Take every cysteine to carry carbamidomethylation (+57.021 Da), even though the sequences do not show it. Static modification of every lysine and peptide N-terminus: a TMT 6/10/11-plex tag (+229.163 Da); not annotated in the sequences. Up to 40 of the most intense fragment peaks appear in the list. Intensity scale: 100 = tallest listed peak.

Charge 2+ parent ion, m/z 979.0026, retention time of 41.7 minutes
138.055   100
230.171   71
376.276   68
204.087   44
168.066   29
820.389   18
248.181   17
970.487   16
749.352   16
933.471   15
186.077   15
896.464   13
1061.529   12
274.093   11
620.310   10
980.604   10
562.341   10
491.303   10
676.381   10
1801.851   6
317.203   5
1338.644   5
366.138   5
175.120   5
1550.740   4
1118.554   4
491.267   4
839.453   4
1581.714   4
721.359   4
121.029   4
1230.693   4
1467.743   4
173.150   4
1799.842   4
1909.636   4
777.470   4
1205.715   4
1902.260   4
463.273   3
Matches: {"SSSEEALQGYNADK": 0.99}
Modified residues: only the fixed ones | Chemical formula: C77[13C]8H135N19[15N]2O31 | Precursor mass error: +3.3 ppm | Share of listed intensity explained: 51% | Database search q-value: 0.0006 | Organism: Oreochromis niloticus | Neutral mass: 1955.991 Da
What each peak is: {"intact tag": 230.171, "b1": 317.203, "y1": 376.276, "a3": 463.273, "b3": 491.267, "y2": 491.303, "y3": 562.341, "b4": 620.310, "y4": 676.381, "a5": 721.359, "b5": 749.352, "b6": 820.389, "y5": 839.453, "y6": 896.464, "b7": 933.471, "p-NH3²⁺": 970.487, "b8": 1061.529, "b9": 1118.554, "b13": 1581.714}

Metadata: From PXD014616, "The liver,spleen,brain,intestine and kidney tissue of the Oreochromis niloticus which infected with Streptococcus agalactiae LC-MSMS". Derived from Oreochromis niloticus niloticus. Sample conditions: fraction: 5. The proteins underwent trypsin digestion. MS2 spectra: HCD, acquired on Q Exactive.